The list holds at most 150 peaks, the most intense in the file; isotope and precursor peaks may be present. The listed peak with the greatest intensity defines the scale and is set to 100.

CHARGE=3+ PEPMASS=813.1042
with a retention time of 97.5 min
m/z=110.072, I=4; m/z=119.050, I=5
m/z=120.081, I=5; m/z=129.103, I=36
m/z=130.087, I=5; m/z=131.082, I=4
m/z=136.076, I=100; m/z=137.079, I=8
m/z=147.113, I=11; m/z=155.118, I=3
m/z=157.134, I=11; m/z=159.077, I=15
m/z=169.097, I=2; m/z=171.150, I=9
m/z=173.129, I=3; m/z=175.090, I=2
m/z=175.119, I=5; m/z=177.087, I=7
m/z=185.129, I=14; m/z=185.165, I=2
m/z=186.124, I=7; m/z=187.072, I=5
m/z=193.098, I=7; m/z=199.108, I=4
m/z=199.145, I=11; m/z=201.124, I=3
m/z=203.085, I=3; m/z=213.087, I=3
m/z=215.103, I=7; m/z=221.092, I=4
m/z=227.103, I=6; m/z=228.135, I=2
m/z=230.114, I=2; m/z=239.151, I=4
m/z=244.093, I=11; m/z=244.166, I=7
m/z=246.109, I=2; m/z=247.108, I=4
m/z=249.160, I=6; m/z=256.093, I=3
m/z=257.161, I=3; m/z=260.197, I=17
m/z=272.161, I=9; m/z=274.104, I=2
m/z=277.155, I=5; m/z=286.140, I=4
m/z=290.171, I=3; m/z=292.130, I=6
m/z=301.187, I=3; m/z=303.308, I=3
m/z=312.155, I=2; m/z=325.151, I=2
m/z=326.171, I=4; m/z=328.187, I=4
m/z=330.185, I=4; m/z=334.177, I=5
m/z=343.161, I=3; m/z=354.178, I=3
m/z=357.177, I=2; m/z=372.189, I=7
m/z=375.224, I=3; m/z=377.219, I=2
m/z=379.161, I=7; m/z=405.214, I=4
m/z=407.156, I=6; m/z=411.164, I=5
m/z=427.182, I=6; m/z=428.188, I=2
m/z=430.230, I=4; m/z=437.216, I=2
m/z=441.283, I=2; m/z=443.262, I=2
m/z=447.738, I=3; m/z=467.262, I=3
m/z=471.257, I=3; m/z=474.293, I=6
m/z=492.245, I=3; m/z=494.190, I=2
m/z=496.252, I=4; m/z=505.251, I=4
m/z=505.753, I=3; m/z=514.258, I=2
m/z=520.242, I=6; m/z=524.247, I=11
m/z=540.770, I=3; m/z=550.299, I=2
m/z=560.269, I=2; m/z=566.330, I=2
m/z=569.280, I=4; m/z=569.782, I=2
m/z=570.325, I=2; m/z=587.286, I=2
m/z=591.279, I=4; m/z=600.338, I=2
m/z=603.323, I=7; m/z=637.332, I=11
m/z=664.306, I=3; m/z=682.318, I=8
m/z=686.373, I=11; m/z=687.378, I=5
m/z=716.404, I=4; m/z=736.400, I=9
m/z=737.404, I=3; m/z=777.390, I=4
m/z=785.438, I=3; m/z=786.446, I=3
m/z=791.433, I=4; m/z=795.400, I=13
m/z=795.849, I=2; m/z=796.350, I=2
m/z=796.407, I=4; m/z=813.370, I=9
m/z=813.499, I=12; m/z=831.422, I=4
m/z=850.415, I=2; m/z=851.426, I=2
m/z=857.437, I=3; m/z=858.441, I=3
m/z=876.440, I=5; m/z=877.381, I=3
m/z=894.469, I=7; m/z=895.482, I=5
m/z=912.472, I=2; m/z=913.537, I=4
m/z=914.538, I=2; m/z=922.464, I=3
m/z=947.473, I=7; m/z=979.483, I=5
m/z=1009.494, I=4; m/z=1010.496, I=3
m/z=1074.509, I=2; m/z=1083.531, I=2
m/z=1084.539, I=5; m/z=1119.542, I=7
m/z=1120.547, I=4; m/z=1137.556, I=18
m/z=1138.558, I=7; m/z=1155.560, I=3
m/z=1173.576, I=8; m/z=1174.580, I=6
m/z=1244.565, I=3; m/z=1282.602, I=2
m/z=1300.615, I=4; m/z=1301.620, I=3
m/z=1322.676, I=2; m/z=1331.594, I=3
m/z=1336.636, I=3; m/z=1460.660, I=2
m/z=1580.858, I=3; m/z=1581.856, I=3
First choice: GKADVDASLPEVEGGVKVPDVDIK
ID confidence: 99%
PTMs: none
Calculated mass: 2436.2748 Da
Precursor mass error: +6.6 ppm
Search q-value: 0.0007
Observed mass: 2436.291 Da
Order not shown by the fragments: G1-K2, D6-L9, P10-E11, V12-V16, P19-D20
Peak assignments: 129.10 y1-H2O; 260.20 y2; 147.11 y1; 686.37 y6; 186.12 b2; 372.19 b4; 474.29 y4; 130.09 y1-NH3; 120.08 b3-H2O^2+; 687.38 y6 13C; 913.54 y8; 239.15 b3-H2O; 257.16 b3; 375.22 y3; 857.44 b9; 785.44 y7; 471.26 b5; 1580.86 y15; 354.18 b4-H2O; 1581.86 y15 13C; 786.45 y7 13C; 858.44 b9 13C; 169.10 b2-NH3; 1083.53 b11; 443.26 a5; 914.54 y8 13C
Likely co-fragmented peptide: VVMALGDYMGASC(cam)HAC(cam)IGGTNVR [z=3] - 175.12 y1; 199.15 b2; 330.19 b3; 603.32 y6; 716.40 y7; 876.44 y8; 947.47 y9; 1084.54 y10; 1244.57 y11; 1331.59 y12

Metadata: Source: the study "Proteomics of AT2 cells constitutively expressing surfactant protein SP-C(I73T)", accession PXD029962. The analysed material came from Mus musculus. Conditions of this sample: strain: C57BL/6J; material: isolated lung alveolar type 2 cells; genotype: wild type (WT/CreERT). Digestion protease: trypsin. Instrument: Q Exactive HF, HCD.